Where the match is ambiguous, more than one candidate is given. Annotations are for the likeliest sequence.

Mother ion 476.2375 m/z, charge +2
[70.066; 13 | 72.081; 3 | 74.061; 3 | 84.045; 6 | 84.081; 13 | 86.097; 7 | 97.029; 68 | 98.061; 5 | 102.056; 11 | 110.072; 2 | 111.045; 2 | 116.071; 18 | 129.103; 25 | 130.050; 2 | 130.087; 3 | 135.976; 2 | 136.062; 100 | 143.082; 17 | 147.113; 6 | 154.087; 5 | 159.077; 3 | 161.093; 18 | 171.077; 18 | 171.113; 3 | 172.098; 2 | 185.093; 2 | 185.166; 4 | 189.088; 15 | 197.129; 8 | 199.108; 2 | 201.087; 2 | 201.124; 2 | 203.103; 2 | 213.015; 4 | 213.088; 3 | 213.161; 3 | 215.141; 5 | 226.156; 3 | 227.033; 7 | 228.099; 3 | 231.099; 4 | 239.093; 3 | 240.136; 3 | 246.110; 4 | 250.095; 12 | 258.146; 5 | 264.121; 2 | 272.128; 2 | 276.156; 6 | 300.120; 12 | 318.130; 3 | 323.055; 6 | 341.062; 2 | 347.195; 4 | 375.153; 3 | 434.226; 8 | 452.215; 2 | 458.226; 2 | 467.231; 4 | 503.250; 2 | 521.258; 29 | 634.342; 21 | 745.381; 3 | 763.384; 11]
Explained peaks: 74.061 (imm T), 84.045 (imm E-H2O), 84.081 (imm K-NH3), 86.097 (imm L/I), 102.056 (imm E), 129.103 (y1-H2O), 130.087 (y1-NH3), 147.113 (y1), 161.093 (a2), 171.077 (b2-H2O), 189.088 (b2), 228.099 (internal SSA-H2O), 246.110 (internal SSA), 258.146 (y2-H2O), 276.156 (y2), 300.120 (b3-H2O), 318.130 (b3), 347.195 (y3), 375.153 (internal SSAE), 434.226 (y4), 467.231 (precursor-H2O++), 503.250 (y5-H2O), 521.258 (y5), 634.342 (y6), 745.381 (y7-H2O), 763.384 (y7)
Hits:
#1 STEISSAEK (confidence 99%)
Modified residues: none; Formula: C38H66N10O18; Calculated mass: 950.4557 Da; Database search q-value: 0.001; From protein: Microtubule-associated protein 4 (MAP4, P27816); Protein positions: 427-435; Species: Homo sapiens; Precursor neutral mass: 950.460 Da

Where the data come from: The biological source of the sample is Homo sapiens. Sample details: extract: MHC class I immunoprecipitated peptides. No digest: the peptides were measured without adding a protease. Spectra from orbitrap.